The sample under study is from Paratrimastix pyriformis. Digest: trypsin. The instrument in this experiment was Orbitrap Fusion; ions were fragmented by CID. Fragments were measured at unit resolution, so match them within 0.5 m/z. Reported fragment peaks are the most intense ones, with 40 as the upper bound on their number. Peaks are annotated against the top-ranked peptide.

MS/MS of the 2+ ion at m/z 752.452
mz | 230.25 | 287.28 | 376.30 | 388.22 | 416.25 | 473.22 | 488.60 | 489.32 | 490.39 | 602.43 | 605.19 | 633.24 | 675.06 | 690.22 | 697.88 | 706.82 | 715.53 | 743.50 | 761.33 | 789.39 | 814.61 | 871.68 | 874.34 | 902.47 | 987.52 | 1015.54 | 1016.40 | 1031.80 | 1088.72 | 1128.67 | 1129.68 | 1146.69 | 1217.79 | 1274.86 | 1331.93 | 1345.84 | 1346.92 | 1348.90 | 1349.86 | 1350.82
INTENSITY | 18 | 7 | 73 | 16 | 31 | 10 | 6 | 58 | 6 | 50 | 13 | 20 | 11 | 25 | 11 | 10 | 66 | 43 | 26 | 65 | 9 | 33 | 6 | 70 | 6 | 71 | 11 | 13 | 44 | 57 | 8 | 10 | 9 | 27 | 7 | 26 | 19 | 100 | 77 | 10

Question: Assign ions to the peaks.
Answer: 376.30 -> y1+ +K[+229.1629], 489.32 -> y2+ +L, 602.43 -> y3+ +L, 715.53 -> y4+ +L, 814.61 -> y5+ +V, 871.68 -> y6+ +G, 1031.80 -> y7+ +C[+57.0215], 1088.72 -> y8+ +G, 1217.79 -> y9+ +E, 287.28 -> b1+ +[+229.1629]-G, 416.25 -> b2+ +E, 473.22 -> b3+ +G, 633.24 -> b4+ +C[+57.0215], 690.22 -> b5+ +G, 789.39 -> b6+ +V, 902.47 -> b7+ +L, 1015.54 -> b8+ +L, 1128.67 -> b9+ +L, 388.22 -> a2+, 605.19 -> a4+, 761.33 -> a6+, 874.34 -> a7+, 987.52 -> a8+, 743.50 -> precursor-H2O++, 490.39 -> y2+ isotope, 1016.40 -> b8+ isotope, 1129.68 -> b9+ isotope

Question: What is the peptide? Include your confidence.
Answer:
1) [+229.1629]-GEGC[+57.0215]GVLLLK[+229.1629], secure, 99%